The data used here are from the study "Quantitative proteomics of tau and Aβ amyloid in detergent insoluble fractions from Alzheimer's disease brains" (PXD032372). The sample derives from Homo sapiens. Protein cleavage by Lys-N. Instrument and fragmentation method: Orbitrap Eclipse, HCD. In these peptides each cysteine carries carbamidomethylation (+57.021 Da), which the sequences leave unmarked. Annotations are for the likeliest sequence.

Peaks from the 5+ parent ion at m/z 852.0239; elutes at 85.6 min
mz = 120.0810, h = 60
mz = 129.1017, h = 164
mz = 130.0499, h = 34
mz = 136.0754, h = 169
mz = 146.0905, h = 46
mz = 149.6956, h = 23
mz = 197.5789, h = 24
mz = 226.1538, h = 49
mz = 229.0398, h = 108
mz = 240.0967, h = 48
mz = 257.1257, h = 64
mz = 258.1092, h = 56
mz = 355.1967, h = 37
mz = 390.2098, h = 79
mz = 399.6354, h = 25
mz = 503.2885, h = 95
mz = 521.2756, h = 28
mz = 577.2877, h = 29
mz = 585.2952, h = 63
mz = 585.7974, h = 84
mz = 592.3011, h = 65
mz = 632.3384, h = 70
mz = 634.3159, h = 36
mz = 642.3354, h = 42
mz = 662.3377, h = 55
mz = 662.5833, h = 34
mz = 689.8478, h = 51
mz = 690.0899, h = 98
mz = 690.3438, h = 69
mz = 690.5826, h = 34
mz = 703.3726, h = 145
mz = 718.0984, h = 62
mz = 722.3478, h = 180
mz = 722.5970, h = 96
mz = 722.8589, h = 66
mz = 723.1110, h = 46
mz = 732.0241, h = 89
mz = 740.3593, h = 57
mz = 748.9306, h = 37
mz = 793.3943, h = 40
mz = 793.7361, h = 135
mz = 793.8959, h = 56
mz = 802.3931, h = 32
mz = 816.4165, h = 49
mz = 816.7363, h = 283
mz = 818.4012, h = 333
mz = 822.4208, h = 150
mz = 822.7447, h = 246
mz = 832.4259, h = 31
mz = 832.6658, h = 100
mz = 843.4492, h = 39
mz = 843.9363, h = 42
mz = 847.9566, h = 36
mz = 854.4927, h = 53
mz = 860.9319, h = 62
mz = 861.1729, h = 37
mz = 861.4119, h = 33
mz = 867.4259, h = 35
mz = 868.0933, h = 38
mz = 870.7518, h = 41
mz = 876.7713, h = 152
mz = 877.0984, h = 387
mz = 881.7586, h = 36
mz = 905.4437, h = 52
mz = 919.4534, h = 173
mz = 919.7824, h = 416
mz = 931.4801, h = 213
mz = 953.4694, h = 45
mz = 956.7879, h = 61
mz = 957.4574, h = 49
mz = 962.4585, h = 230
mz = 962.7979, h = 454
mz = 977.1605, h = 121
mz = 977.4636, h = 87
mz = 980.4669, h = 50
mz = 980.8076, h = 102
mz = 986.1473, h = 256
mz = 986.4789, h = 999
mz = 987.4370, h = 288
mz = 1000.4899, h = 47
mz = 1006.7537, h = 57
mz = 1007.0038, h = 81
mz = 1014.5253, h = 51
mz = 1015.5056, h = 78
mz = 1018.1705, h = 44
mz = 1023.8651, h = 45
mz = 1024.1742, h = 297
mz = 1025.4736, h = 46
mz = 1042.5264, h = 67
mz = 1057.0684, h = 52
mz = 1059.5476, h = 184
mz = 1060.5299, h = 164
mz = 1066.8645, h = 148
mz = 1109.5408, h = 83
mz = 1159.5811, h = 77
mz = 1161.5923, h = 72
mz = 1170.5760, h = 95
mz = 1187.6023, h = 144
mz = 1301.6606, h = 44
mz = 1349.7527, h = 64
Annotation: 136.0754 -> Imm-Y, 390.2098 -> y3, 503.2885 -> y4, 521.2756 -> y9-H2O++, 585.2952 -> y10-H2O++, 585.7974 -> y10-NH3++, 632.3384 -> y5, 642.3354 -> y11-NH3++, 703.3726 -> y6, 732.0241 -> b18+++, 793.3943 -> b20+++, 793.8959 -> b13++, 818.4012 -> y7, 822.4208 -> b21+++, 876.7713 -> b22+++, 877.0984 -> b22+++ M+1, 919.4534 -> b23+++, 919.7824 -> b23+++ M+1, 931.4801 -> y8, 962.4585 -> b24+++, 962.7979 -> b24+++ M+1, 986.1473 -> b25+++, 1042.5264 -> y9-NH3, 1059.5476 -> y9, 1170.5760 -> y10-NH3, 1187.6023 -> y10
Proposed peptide: KDSLERQRSELEDRHQADIASYQEAIQQLDAELRNT (90%)
Mass error: -0.5 ppm | Matched intensity: 40% | Bond coverage: 16 of 35 | Neutral mass: 4255.083 Da | Order not shown by the fragments: K1-D13, R14-D18, I19-A20, R34-T36